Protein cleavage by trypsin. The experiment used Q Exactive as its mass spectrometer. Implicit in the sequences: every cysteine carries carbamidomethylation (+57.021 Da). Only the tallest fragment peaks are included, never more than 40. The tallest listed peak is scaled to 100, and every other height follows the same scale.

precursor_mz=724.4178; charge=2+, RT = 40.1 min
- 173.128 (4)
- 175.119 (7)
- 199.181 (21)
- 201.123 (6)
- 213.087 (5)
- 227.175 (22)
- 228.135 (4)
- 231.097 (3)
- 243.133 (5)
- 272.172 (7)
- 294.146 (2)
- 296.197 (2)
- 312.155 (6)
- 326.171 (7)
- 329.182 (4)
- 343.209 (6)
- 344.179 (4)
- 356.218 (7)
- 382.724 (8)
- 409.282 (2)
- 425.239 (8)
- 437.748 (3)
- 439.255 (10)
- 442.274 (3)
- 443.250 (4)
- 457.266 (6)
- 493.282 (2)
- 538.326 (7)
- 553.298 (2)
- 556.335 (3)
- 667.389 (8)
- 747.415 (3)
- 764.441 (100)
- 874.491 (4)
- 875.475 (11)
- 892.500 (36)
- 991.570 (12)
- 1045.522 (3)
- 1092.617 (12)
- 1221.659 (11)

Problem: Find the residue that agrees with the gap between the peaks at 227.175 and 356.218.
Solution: The separation is 129.043, consistent with glutamate (E) at residue mass 129.043.

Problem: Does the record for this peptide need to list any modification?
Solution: No, there is none to report.

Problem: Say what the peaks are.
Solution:
- internal-TV-CO, 173.13
- y1, 175.12
- a2, 199.18
- internal-TV, 201.12
- internal-ET-H2O, 213.09
- b2, 227.18
- internal-VQ, 228.14
- internal-ET, 231.10
- internal-LE, 243.13
- y2, 272.17
- internal-LET-H2O, 326.17
- internal-TVQ, 329.18
- y3, 343.21
- internal-LET, 344.18
- b3, 356.22
- y7 2+, 382.72
- b4-H2O, 439.26
- y4, 442.27
- internal-LETV, 443.25
- b4, 457.27
- b5-H2O, 538.33
- b5, 556.34
- y6, 667.39
- y7-NH3, 747.42
- y7, 764.44
- y8-NH3, 875.48
- y8, 892.50
- y9, 991.57
- y10, 1092.62
- y11, 1221.66

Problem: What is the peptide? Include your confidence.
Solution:
- ILETVQPPQVAPR | near certain, 99%